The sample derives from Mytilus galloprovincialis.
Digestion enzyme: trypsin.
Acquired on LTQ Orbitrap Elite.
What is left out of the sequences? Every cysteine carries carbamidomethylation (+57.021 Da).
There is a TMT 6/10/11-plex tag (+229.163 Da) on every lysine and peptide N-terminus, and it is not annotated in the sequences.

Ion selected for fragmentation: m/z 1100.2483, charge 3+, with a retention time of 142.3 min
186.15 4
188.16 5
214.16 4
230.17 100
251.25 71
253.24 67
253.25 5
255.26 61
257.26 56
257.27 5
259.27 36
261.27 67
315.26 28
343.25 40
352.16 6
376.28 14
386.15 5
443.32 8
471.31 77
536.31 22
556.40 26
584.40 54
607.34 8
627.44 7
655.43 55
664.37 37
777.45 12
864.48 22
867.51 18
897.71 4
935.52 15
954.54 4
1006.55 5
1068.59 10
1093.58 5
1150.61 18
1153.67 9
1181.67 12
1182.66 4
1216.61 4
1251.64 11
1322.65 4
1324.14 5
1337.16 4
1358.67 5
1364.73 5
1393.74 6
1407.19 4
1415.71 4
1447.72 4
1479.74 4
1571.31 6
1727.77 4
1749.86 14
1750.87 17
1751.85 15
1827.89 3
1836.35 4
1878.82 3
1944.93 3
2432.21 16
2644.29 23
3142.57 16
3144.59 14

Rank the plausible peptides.
IQIAPDSGGLPDRPCQLTGSAASIGACK
Match probability: 0.99

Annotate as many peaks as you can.
376.28 y1 +K | 536.31 y2 +C | 607.34 y3 +A | 664.37 y4 +G | 777.45 y5 +I | 864.48 y6 +S | 935.52 y7 +A | 1006.55 y8 +A | 1093.58 y9 +S | 1150.61 y10 +G | 1251.64 y11 +T | 1364.73 y12 +L | 1749.86 y15 +PCQ | 2432.21 y22 | 1216.61 y22 2+ | 2644.29 y24 +PD | 1322.65 y24 2+ | 343.25 b1 +I | 471.31 b2 +Q | 584.40 b3 +I | 655.43 b4 +A | 867.51 b6 +PD | 954.54 b7 +S | 1068.59 b9 +GG | 1181.67 b10 +L | 1393.74 b12 +PD | 315.26 a1 | 443.32 a2 | 556.40 a3 | 627.44 a4 | 1153.67 a10 | 386.15 internal PCQ | 230.17 cleaved tag | 1750.87 y15 iso1

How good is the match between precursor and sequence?
The deviation from the calculated m/z of 1100.2478 is +0.5 ppm.

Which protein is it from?
Far upstream element-binding protein (MGAL_10B027877, A0A8B6FWW3), residues 146 to 173.